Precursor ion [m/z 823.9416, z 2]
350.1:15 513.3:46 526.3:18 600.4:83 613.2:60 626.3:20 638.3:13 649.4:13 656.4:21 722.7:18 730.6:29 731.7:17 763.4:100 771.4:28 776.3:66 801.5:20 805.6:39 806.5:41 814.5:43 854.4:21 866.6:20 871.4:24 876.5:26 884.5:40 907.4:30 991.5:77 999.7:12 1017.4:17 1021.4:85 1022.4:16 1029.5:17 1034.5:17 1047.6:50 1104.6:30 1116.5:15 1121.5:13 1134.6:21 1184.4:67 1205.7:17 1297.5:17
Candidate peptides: {"IAQETLDIYSPIAGR": "99%"}
Chemical formula: C73H119N19O24; Mass error: +0.7 ppm; Share of listed intensity explained: 46%; Backbone bonds with an ion: 7 of 14; Source protein: GTP diphosphokinase (SAMN02745229_01757, A0A1M5YV80); Position in protein: 186-200; Precursor neutral mass: 1645.869 Da; Residues the ladder does not order: I1-E4, P11-R15
Fragment annotation:
350.1 15 ?
513.3 46 y5
526.3 18 b5-NH3
600.4 83 y6
613.2 60 ?
626.3 20 ?
638.3 13 b6-H2O
649.4 13 ?
656.4 21 b6
722.7 18 ?
730.6 29 ?
731.7 17 ?
763.4 100 y7
771.4 28 b7
776.3 66 ?
801.5 20 ?
805.6 39 ?
806.5 41 ?
814.5 43 ?
854.4 21 ?
866.6 20 ?
871.4 24 ?
876.5 26 y8
884.5 40 b8
907.4 30 ?
991.5 77 y9
999.7 12 ?
1017.4 17 ?
1021.4 85 ?
1022.4 16 ?
1029.5 17 b9-H2O
1034.5 17 ?
1047.6 50 b9
1104.6 30 y10
1116.5 15 b10-H2O
1121.5 13 ?
1134.6 21 b10
1184.4 67 ?
1205.7 17 y11
1297.5 17 ?

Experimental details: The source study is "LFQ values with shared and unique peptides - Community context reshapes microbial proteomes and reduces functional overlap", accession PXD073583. Cell pellets sonicated, proteins separated by SDS-PAGE with in-gel digestion, or S-Trap plus basic pH reversed-phase fractionation for pairwise pellets; supernatants enriched with StrataClean beads then gel. C18 nanoLC, CID data-dependent MS/MS on LTQ Orbitrap, Velos Pro or Elite. Sample details: medium: YCFA medium. Proteins were cut into peptides with trypsin. How were the ions fragmented? By CID. Fragments were measured at unit resolution, so match them within 0.5 m/z.